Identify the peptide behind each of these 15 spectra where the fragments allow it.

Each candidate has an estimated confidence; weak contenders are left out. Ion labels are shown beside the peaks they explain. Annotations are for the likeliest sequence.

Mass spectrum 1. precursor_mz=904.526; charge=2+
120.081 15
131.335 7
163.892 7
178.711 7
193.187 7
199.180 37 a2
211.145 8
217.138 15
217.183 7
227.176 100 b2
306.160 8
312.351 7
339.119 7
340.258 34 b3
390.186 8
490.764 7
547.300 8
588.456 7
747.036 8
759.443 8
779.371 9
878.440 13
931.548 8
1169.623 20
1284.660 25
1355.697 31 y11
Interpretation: LLLLSLYLRPNAEHR (40%) / anything else (60%)
Precursor neutral mass: 1807.037 Da

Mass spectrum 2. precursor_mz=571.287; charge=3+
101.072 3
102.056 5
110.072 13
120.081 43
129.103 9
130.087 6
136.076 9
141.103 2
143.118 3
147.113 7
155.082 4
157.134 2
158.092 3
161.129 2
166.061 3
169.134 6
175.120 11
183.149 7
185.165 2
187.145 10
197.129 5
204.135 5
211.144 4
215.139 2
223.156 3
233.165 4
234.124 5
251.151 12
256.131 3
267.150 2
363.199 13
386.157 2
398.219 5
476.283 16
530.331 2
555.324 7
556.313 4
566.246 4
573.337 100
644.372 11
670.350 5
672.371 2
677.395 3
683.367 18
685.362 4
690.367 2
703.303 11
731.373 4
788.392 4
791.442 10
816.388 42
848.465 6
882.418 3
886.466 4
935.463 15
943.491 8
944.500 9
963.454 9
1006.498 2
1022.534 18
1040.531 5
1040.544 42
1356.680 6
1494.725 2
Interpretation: no confident match
Precursor neutral mass: 1710.839 Da

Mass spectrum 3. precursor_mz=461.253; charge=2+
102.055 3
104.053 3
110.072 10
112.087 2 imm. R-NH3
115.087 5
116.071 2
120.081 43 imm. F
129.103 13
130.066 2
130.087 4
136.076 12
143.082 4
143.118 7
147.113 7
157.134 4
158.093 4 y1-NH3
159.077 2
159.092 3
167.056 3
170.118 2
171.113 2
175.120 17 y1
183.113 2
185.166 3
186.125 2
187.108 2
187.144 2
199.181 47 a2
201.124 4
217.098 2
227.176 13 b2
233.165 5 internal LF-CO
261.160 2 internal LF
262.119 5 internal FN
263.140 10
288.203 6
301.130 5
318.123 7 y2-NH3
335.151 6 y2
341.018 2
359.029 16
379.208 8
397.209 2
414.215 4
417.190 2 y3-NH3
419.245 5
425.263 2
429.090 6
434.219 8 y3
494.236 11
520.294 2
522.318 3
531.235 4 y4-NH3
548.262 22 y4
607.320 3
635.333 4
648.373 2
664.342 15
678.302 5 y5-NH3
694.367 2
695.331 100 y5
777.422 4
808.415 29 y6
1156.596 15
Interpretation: ILFNVC[Carbamidomethyl]R (98%)
Taxon: Trypanosoma brucei
Precursor neutral mass: 920.491 Da

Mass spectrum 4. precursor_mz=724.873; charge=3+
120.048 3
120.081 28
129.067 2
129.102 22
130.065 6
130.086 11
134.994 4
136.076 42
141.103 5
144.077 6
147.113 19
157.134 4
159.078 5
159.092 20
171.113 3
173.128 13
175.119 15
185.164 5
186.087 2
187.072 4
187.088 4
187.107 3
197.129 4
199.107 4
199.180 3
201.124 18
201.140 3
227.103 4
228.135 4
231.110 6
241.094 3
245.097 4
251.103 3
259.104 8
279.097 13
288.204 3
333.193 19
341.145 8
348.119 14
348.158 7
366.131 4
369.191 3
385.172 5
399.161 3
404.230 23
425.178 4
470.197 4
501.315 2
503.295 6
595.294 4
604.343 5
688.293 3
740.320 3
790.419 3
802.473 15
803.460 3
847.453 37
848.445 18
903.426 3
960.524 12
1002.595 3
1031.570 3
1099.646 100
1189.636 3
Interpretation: no peptide assigned
Precursor neutral mass: 2171.597 Da

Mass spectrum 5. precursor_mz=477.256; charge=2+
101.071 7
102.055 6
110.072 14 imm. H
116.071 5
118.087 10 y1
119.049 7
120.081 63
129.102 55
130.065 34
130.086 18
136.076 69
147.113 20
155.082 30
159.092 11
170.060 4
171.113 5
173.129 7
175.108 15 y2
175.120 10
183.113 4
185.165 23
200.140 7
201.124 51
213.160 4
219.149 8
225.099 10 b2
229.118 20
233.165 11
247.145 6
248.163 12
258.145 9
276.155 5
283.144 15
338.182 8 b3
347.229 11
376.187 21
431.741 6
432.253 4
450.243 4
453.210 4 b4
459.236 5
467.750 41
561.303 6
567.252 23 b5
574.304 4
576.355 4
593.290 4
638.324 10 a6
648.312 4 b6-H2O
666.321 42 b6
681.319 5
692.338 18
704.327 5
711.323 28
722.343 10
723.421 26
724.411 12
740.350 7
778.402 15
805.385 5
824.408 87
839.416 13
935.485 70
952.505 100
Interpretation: SHIDNVIGV (90%)
Precursor neutral mass: 952.497 Da

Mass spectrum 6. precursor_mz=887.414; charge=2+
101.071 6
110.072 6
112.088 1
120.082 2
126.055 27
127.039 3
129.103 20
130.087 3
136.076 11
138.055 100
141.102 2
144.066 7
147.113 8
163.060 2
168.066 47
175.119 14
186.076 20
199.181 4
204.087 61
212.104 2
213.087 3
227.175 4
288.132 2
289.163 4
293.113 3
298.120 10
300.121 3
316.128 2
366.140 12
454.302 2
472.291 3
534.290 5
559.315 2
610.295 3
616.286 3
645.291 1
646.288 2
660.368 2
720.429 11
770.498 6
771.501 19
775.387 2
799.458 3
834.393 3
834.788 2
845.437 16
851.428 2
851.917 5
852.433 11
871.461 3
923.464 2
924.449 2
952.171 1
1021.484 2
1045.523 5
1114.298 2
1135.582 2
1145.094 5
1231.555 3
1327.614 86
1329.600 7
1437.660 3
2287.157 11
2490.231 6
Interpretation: unassigned
Precursor neutral mass: 1772.813 Da

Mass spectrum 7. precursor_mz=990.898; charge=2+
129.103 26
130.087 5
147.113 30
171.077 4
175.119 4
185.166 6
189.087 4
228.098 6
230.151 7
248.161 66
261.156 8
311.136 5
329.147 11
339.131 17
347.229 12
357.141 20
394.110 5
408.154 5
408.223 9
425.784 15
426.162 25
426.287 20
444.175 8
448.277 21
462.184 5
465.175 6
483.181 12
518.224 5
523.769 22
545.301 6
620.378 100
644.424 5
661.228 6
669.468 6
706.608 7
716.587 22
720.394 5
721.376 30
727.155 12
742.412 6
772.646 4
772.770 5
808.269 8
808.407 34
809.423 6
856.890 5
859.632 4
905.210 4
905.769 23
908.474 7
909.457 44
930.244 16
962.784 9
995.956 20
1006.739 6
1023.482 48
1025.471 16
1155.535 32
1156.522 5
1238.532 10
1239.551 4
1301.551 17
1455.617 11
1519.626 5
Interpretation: no peptide assigned
Precursor neutral mass: 1979.781 Da

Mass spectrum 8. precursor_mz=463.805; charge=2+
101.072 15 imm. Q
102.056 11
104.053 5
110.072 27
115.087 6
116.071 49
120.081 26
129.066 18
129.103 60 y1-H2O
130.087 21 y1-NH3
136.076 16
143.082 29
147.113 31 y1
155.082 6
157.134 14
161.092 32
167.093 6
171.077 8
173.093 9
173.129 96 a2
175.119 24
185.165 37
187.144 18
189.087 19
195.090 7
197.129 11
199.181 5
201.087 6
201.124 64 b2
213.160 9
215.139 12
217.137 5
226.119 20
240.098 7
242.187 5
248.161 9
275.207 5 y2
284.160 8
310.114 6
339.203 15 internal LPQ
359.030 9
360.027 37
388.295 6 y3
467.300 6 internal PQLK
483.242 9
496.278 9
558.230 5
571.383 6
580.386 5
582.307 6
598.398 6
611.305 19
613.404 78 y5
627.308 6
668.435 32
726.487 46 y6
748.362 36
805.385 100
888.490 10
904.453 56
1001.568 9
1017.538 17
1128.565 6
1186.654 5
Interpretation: TVLPQLKK (85%) / anything else (15%)
Precursor neutral mass: 925.595 Da

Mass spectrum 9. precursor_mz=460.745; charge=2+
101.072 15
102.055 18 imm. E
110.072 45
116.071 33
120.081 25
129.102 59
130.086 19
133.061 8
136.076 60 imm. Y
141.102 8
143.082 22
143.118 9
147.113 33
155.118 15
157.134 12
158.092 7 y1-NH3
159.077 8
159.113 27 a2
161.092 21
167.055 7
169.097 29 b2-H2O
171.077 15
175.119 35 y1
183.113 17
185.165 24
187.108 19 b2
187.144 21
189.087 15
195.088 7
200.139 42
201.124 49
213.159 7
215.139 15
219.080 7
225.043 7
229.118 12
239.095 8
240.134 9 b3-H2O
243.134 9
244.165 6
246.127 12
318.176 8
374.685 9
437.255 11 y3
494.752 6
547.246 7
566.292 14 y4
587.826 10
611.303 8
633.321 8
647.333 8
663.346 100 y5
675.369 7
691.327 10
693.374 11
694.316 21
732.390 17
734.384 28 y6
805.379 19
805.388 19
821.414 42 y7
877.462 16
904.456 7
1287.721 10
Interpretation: VSAPEYVR (95%)
Precursor neutral mass: 919.475 Da

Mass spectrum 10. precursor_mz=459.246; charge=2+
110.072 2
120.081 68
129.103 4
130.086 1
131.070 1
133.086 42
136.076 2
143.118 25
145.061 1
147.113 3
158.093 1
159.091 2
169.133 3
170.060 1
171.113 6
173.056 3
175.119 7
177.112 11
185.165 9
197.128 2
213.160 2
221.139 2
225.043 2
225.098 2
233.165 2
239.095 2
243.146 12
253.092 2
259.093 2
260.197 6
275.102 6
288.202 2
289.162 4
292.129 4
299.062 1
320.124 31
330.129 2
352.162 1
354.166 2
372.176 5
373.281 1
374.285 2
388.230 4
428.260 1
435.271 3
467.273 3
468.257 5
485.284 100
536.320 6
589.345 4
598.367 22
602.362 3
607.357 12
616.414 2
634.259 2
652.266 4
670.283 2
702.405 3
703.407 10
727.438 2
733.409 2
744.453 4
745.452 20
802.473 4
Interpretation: none found
Precursor neutral mass: 916.477 Da

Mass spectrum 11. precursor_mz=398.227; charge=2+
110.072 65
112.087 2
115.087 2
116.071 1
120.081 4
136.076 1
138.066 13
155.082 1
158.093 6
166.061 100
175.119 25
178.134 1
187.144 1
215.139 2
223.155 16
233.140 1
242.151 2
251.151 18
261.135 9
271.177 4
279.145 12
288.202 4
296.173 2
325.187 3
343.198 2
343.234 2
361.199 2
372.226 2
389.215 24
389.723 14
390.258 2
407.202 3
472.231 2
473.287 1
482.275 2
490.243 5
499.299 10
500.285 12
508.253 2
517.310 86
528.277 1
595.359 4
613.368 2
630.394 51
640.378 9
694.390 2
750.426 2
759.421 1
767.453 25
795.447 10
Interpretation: no reliable match
Precursor neutral mass: 794.439 Da

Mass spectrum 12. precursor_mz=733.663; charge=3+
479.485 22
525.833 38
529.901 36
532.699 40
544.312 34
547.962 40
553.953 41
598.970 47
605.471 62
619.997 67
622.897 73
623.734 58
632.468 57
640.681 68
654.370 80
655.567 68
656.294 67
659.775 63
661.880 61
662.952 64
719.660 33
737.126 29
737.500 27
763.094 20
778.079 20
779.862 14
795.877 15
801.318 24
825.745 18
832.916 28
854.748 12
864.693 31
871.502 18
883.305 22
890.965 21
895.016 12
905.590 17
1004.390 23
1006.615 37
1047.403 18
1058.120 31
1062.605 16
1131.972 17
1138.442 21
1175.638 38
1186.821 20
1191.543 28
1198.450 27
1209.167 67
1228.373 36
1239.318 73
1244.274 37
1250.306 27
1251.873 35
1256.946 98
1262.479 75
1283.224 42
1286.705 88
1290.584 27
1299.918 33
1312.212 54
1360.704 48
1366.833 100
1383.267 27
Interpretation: C[Carbamidomethyl]DEFFGDLLEEELENLGK[Acetyl] (35%) / [Acetyl]-C[Carbamidomethyl]DEFFGDLLEEELENLGK (15%) / NFALNQDELDDDNNFKMR (15%) / anything else (35%)
Precursor neutral mass: 2197.967 Da

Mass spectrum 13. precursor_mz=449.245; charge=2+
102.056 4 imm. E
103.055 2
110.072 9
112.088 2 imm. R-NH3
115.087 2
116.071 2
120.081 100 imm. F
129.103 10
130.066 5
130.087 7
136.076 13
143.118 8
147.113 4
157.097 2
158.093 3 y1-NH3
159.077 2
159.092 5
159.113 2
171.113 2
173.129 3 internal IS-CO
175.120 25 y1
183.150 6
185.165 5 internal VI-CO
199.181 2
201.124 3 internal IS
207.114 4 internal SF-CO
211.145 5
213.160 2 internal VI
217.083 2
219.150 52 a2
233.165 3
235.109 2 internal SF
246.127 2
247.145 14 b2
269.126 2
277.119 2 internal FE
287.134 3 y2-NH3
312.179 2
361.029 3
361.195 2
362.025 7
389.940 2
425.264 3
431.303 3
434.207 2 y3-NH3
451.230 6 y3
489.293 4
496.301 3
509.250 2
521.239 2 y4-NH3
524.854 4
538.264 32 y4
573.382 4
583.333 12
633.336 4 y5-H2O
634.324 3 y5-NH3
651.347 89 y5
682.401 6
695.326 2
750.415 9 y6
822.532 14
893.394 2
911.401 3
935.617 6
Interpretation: FVISFER (90%)
Taxon: Trypanosoma brucei
Precursor neutral mass: 896.475 Da

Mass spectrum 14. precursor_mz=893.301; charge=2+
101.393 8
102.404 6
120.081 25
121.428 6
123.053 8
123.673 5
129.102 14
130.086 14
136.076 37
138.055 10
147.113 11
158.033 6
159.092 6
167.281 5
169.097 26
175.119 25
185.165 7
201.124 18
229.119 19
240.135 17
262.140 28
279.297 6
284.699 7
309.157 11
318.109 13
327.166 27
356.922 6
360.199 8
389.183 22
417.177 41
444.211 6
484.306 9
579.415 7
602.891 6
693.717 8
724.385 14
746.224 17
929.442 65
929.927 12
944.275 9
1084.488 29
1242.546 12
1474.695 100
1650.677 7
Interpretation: no confident match
Precursor neutral mass: 1784.587 Da

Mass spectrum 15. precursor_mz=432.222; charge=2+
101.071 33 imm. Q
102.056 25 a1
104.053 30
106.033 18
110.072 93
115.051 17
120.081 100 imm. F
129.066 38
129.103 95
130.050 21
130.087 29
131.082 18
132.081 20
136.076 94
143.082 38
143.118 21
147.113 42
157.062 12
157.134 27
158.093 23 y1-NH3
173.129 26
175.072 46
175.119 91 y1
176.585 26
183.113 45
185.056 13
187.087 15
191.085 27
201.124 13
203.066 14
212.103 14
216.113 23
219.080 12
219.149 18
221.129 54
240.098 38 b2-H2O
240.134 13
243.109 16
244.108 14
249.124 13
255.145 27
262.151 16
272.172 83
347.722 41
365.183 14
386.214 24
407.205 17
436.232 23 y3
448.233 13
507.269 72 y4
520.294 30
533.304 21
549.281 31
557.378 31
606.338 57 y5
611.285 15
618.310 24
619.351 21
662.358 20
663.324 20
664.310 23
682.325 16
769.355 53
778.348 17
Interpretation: EQVANFR (75%) / anything else (25%)
Precursor neutral mass: 862.429 Da

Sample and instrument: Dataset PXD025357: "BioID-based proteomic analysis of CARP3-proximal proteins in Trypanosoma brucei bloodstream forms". Species sampled: Trypanosoma brucei. Cleavage enzyme: trypsin. Recorded on Q Exactive. Note that fragments of known charge are reported as if singly charged.